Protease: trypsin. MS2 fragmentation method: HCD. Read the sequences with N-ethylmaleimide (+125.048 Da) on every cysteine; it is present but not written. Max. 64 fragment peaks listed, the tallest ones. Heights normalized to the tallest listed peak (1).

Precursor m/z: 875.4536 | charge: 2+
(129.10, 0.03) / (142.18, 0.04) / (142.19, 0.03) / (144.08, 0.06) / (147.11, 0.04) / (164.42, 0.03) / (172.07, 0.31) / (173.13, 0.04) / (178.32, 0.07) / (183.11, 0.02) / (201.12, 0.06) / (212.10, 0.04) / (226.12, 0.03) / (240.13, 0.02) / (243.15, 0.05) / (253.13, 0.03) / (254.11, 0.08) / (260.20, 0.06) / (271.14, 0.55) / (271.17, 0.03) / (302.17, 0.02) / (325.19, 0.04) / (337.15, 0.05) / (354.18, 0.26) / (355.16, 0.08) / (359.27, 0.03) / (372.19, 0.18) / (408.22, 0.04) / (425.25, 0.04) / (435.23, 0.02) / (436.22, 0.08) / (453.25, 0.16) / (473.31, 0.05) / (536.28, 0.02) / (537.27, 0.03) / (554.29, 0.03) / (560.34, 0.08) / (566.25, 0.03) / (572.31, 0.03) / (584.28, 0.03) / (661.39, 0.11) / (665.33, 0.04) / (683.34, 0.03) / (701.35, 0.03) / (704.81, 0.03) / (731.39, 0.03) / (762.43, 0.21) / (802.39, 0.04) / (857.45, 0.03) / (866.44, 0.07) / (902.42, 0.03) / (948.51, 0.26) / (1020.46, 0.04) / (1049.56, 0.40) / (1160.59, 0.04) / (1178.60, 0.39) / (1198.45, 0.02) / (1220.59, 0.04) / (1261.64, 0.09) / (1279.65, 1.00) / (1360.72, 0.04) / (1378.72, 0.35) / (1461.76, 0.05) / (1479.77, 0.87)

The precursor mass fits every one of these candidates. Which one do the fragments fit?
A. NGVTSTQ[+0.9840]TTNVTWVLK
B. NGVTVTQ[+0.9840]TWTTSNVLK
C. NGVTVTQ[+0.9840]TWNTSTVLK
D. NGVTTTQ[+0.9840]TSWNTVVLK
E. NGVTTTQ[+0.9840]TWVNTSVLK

Choose B, NGVTVTQ[+0.9840]TWTTSNVLK. The number of matched b and y ions is 8 for A, 19 for B, 16 for C, 8 for D and 9 for E.

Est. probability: 99%
Identified fragments:
129.10	y1-H2O
144.08	a2
147.11	y1
172.07	b2
173.13	internal VT-CO
183.11	internal VT-H2O
201.12	internal VT
243.15	a3
253.13	b3-H2O
254.11	b3-NH3
260.20	y2
271.14	b3
302.17	internal TVT
354.18	b4-H2O
355.16	b4-NH3
359.27	y3
372.19	b4
453.25	b5-H2O
473.31	y4
554.29	b6-H2O
560.34	y5
572.31	b6
661.39	y6
683.34	b7-H2O
701.35	b7
731.39	y13-H2O^2
762.43	y7
802.39	b8
866.44	parent-H2O^2
948.51	y8
1049.56	y9
1160.59	y10-H2O
1178.60	y10
1261.64	y11-H2O
1279.65	y11
1378.72	y12
1461.76	y13-H2O
1479.77	y13